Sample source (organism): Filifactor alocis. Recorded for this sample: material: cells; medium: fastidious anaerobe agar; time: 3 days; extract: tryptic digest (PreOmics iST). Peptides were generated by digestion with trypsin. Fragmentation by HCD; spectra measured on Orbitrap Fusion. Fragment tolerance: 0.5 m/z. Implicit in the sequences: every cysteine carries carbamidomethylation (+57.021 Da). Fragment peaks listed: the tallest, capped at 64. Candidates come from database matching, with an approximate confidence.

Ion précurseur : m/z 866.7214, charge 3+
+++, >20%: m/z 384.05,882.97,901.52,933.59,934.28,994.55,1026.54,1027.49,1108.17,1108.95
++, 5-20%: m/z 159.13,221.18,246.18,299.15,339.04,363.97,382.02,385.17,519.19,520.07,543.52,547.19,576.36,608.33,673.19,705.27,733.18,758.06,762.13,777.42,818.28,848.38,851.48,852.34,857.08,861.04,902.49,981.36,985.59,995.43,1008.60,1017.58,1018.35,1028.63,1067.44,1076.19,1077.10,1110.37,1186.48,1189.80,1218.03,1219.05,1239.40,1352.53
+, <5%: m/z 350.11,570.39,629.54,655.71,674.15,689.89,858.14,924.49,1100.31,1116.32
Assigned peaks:
159.13,imm. W
221.18,b2
246.18,y2
384.05,b3
385.17,b3 isotope
519.19,a4
547.19,b4
608.33,y5
689.89,y11++
705.27,a5
733.18,b5
818.28,y13++
848.38,y7-NH3
882.97,y14++
924.49,y15-H2O++
933.59,y15++
1017.58,y16-H2O++
1026.54,y16++
1108.17,y17++
1189.80,y18++
First choice: YGYYWTEQEVEERQEQSM(ox)VK
Confidence in the match: very strong
PTMs: oxidation on M18
Elemental formula: C114H164N28O40S
Backbone bonds with an ion: 9 of 19
Protein: Glutamate dehydrogenase (gluD, D6GU59)
Taxon: Filifactor alocis
Precursor neutral mass: 2597.142 Da